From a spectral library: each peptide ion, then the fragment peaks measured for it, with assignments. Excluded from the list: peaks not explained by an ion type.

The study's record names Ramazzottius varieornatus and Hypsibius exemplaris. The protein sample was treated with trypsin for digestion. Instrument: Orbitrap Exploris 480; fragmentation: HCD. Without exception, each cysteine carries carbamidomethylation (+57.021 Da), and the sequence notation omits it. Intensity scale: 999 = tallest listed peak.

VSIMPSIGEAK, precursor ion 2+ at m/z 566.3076
m/z = 147.11; relInt = 38; assignment = y1 / m/z = 159.11; relInt = 121; assignment = a2 / m/z = 185.09; relInt = 40; assignment = int(PS) /
m/z = 187.11; relInt = 140; assignment = b2 / m/z = 201.12; relInt = 137; assignment = y2-17 / m/z = 218.15; relInt = 76; assignment = y2 /
m/z = 282.18; relInt = 434; assignment = b3-18 / m/z = 300.19; relInt = 104; assignment = b3 / m/z = 351.19; relInt = 154; assignment = y7^2 /
m/z = 404.21; relInt = 85; assignment = y4 / m/z = 484.24; relInt = 68; assignment = int(PSIGE) / m/z = 555.27; relInt = 43; assignment = int(PSIGEA) /
m/z = 604.33; relInt = 84; assignment = y6 / m/z = 701.38; relInt = 999; assignment = y7 / m/z = 832.42; relInt = 356; assignment = y8 /
m/z = 945.51; relInt = 158; assignment = y9 / m/z = 1032.53; relInt = 129; assignment = y10
Match confidence: 99%